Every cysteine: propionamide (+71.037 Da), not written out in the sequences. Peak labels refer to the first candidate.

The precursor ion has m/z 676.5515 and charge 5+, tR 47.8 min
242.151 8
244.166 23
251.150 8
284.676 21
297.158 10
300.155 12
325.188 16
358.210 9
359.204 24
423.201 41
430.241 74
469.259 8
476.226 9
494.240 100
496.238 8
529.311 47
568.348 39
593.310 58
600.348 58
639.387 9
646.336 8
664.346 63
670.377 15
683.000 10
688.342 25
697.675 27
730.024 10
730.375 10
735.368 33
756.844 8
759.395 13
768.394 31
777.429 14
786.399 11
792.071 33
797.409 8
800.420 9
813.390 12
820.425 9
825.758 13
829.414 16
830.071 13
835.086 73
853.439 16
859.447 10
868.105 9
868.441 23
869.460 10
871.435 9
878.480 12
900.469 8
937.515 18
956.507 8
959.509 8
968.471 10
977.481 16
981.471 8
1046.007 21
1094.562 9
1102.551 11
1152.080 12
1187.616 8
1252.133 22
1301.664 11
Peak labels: 423.201 is y3, 494.240 is y4, 593.310 is y5, 297.158 is y5 2+, 664.346 is y6, 777.429 is y7, 756.844 is b12 2+, 813.390 is b13 2+, 977.481 is b16 2+, 1046.007 is b17 2+, 697.675 is b17 3+, 1102.551 is b18 2+, 735.368 is b18 3+, 1152.080 is b19 2+, 768.394 is b19 3+, 792.071 is b20 3+, 1252.133 is b21 2+, 835.086 is b21 3+, 1301.664 is b22 2+, 868.105 is b22 3+, 359.204 is y3-CH4SO, 476.226 is y4-H2O, 529.311 is y5-CH4SO, 600.348 is y6-CH4SO, 646.336 is y6-H2O, 430.241 is y8-NH3 2+, 968.471 is b16-H2O 2+, 242.151 is internal-QL, 251.150 is internal-LH, 300.155 is internal-VAE, 868.441 is b22 3+ isotope
Putative IDs:
1. NSDFQLHEIQYHLLNTHLVAEVIAVATM[Oxidation]R (90%)
Formula: C150H236N42O45S; Theoretical neutral mass: 3377.7190 Da; Precursor error: +0.6 ppm; Explained intensity: 68%; Bonds covered: 13 of 28; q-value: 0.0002; From protein: Polyunsaturated fatty acid lipoxygenase ALOX12 (ALOX12, P18054); Organism: Homo sapiens; Residues whose order the peaks leave open: N1-H12, L14-T16, T27-R29

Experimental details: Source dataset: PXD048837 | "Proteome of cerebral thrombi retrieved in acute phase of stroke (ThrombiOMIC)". The biological source of the sample is Homo sapiens. Experimental condition: material: cerebral thrombus; clinical group: acute ischemic stroke with large vessel occlusion; treatment: mechanical thrombectomy; extract: gel portion 130-40 kDa, in-gel tryptic digest. Digested with trypsin. Acquisition details: instrument Q Exactive, fragmentation HCD.